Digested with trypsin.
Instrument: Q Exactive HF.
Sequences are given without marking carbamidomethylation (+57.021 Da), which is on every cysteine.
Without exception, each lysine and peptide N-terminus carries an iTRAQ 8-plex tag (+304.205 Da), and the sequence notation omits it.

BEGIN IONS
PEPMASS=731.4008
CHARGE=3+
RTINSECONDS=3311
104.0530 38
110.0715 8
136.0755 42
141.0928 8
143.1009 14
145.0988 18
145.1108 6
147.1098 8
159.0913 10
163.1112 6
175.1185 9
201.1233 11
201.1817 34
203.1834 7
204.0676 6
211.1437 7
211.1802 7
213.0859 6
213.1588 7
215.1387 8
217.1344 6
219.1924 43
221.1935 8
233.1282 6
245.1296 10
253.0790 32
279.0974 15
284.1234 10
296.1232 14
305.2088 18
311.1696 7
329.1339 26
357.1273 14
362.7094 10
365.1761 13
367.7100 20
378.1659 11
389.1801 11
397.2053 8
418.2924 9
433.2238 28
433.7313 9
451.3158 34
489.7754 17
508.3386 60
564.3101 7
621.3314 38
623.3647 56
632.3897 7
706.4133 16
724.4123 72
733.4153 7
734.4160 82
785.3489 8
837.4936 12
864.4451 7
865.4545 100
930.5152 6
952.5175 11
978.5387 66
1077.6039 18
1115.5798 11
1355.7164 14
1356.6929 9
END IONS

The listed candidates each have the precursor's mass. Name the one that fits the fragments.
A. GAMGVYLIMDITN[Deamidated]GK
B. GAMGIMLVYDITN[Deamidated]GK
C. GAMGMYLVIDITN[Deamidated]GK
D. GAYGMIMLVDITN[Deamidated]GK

B. b and y ions matched in the spectrum: 10 for A, 14 for B, 10 for C and 8 for D.

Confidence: almost certain
Ion assignments: y1 at 451.32, y2 at 508.34, y3 at 623.36, y4 at 724.41, y4²⁺ at 362.71, y5 at 837.49, y6 at 952.52, y7 at 1115.58, b3 at 564.31, b4 at 621.33, b5 at 734.42, b6 at 865.45, b7 at 978.54, b8 at 1077.60, LV internal at 213.16, IT internal at 215.14, IM-CO internal at 217.13, IM internal at 245.13, YD internal at 279.10, VYD internal at 378.17, imm M at 104.05, imm Y at 136.08